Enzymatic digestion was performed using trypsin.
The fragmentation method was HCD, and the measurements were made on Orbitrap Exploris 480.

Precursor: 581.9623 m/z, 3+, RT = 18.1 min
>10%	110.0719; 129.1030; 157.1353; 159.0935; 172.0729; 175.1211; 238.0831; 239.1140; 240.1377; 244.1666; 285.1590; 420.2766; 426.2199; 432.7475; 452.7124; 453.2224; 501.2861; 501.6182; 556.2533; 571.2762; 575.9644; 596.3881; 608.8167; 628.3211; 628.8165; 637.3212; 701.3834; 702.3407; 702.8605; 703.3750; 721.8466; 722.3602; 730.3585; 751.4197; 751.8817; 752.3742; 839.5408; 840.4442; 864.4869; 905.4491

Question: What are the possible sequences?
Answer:
- GNIWGTQFHPEKSSR (confidence 0.99)

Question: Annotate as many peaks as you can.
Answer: 703.38 is y6 | 637.32 is y11^2 | 730.36 is y12^2 | 172.07 is b2 | 575.96 is parent-H2O^3 | 110.07 is H immonium | 453.22 is b4-H2O | 721.85 is y12-NH3^2 | 159.09 is W immonium | 628.82 is y11-NH3^2 | 285.16 is b3 | 608.82 is y10^2 | 175.12 is y1 | 628.32 is y11-H2O^2 | 840.44 is y7